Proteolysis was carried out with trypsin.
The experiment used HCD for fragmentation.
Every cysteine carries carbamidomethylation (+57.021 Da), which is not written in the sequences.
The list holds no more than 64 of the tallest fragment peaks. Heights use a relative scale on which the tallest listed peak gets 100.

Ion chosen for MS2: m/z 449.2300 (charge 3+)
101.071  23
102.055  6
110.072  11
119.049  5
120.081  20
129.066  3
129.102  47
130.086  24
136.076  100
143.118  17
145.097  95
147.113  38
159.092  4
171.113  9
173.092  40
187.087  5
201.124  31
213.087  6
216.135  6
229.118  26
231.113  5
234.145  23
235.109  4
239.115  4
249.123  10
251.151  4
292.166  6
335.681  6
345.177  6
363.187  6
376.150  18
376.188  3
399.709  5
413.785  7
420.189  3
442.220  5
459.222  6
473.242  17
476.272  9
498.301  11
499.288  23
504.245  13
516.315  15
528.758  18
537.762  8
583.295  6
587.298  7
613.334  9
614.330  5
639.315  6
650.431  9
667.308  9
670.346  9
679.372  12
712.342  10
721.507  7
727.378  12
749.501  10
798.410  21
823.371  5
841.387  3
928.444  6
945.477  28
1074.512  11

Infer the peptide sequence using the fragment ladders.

Taking the precursor at m/z 449.2300 with its charge of 3+, we get a neutral mass of 1344.668 Da.

From the C-terminus, the y series, with water plus one proton (19.018) as its origin:
y1 147.113: +128.095 = K
y2 234.145: +87.032 = S
y3 363.187: +129.042 = E
y4 476.272: +113.085 = L/I
y5 613.334: +137.062 = H
y6 727.378: +114.044 = N
y7 798.410: +71.032 = A
y8 945.477: +147.067 = F
y9 1074.512: +129.035 = E
Remaining mass between the last y ion and MH+: 271.16 = an unread stretch

From these steps alone: [271.16 Da]EFANHLESK. Leu and Ile weigh the same, so both are written L.

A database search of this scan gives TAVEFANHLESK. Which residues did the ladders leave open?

271.16 = TAV (calculated 271.153)
Total: 1344.667 Da calculated, 1344.668 Da from the precursor.

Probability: 99%
Annotation: 102.055 = immonium E; 110.072 = immonium H; 120.081 = immonium F; 129.102 = y1-H2O+; 130.086 = y1-NH3+; 143.118 = int. AV-CO; 145.097 = a2+; 147.113 = y1+; 171.113 = int. AV; 173.092 = b2+; 201.124 = int. VE-CO; 216.135 = y2-H2O+; 229.118 = int. VE; 234.145 = y2+; 251.151 = int. HL; 345.177 = y3-H2O+; 363.187 = y3+; 376.188 = int. VEF; 399.709 = y7++; 473.242 = y8++; 476.272 = y4+; 528.758 = y9-H2O++; 537.762 = y9++; 587.298 = y10++; 613.334 = y5+; 727.378 = y6+; 798.410 = y7+; 928.444 = y8-NH3+; 945.477 = y8+; 1074.512 = y9+